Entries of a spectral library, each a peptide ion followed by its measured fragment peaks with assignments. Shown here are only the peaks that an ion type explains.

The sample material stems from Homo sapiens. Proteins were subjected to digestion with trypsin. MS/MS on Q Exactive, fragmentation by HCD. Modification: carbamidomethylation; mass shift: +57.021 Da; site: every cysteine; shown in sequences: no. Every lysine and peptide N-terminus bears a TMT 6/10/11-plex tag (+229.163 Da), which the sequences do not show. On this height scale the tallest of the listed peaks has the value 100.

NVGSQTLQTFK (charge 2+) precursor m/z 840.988
{230.170, 100} = cleaved tag / {316.218, 15} = a1 / {344.213, 66} = b1 / {376.276, 45} = y1 / {415.287, 30} = a2 / {443.281, 29} = b2 / {500.302, 14} = b3 / {523.345, 28} = y2 /
{587.335, 11} = b4 / {624.392, 37} = y3 / {715.392, 28} = b5 / {752.448, 28} = y4 / {816.441, 27} = b6 / {832.473, 27} = precursor-17^2 / {1057.583, 14} = b8 / {1238.690, 14} = y9
ID confidence: 0.99

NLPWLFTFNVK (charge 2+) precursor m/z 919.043
{120.081, 5} = imm(F) / {159.092, 2} = imm(W) / {230.170, 50} = cleaved tag / {256.145, 6} = internal-PW-28 / {284.139, 15} = internal-PW / {316.218, 16} = a1 / {344.213, 100} = b1 / {376.276, 31} = y1 /
{397.224, 9} = internal-LPW / {429.302, 40} = a2 / {457.297, 50} = b2 / {475.344, 12} = y2 / {544.292, 2} = internal-PWLF / {554.351, 7} = b3 / {589.389, 15} = y3 / {645.338, 2} = internal-PWLFT /
{712.434, 9} = a4 / {736.457, 11} = y4 / {740.431, 14} = b4 / {825.518, 4} = a5 / {837.503, 16} = y5 / {853.517, 11} = b5 / {984.574, 14} = y6 / {1000.582, 2} = b6 /
{1097.657, 8} = y7 / {1283.731, 2} = y8 / {1284.734, 2} = y8 isotope / {1362.741, 2} = b9 / {1380.789, 15} = y9
ID confidence: 0.99